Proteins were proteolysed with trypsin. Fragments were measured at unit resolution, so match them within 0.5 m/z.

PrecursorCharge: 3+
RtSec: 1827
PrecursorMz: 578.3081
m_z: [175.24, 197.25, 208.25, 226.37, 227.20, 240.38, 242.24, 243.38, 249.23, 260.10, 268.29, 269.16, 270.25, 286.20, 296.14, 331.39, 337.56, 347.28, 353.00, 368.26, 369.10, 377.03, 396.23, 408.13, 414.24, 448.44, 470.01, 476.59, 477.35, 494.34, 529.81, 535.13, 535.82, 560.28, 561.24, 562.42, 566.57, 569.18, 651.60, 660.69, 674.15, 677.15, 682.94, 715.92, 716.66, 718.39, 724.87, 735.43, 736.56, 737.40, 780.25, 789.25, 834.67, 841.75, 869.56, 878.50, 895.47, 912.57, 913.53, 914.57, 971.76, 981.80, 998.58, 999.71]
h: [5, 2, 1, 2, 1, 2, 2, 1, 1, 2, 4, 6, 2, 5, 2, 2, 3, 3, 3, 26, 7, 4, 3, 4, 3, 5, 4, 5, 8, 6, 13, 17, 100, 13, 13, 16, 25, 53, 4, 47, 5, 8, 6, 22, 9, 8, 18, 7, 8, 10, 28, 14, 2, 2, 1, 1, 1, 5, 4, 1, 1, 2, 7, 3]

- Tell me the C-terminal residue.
  The residue is arginine (R).

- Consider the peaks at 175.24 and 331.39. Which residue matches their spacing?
  The difference is 156.15, which corresponds to arginine (R), residue mass 156.10.

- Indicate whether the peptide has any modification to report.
  No, none to report.

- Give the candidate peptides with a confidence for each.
  ERQPVTGTEGALYRR, near certain

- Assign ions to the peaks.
  y1 175.24
b2-NH3 269.16
b2 286.20
y2 331.39
y6++ 368.26
b3-H2O 396.23
b3 414.24
y10++ 562.42
y12++ 660.69
y13++ 724.87
y6 735.43
b14++ 780.25
b8 869.56
b9 998.58
b9 isotope 999.71